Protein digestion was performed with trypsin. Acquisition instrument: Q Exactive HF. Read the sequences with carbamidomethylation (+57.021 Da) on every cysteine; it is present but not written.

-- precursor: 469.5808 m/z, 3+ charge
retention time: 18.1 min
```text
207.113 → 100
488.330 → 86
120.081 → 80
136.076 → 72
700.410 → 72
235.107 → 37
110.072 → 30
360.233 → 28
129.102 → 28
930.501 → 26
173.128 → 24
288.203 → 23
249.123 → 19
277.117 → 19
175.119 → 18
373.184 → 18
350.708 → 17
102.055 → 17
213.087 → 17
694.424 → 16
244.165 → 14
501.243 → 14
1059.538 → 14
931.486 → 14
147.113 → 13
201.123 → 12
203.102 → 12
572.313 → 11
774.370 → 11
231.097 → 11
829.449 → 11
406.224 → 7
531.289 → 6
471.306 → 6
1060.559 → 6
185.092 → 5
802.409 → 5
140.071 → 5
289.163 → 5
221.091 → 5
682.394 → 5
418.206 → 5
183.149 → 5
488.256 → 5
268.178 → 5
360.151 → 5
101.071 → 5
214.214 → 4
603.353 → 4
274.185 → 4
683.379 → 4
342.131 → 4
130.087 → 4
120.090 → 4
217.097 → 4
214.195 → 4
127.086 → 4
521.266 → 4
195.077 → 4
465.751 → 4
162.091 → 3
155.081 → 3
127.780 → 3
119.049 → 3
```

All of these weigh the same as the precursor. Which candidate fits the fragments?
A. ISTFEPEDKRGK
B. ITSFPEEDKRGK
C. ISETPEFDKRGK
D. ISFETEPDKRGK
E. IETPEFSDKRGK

Answer D: ISFETEPDKRGK.

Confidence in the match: 0.99
Ions assigned: 207.113: int. SF-28, 488.330: y4, 120.081: imm. F, 700.410: y6, 235.107: int. SF, 360.233: y3, 129.102: y1-18, 930.501: y8, 173.128: a2, 249.123: int. FE-28, 277.117: int. FE, 350.708: y6(2+), 102.055: imm. E, 213.087: int. PD, 1059.538: y9, 147.113: y1, 201.123: b2, 203.102: int. ET-28, 231.097: int. ET, 829.449: y7, 406.224: y7-18(2+), 471.306: y4-17, 185.092: int. PD-28, 682.394: y6-18, 603.353: y5, 683.379: y6-17, 342.131: int. EPD, 130.087: y1-17, 217.097: int. SF-18, 521.266: y9-18(2+), 465.751: y8(2+)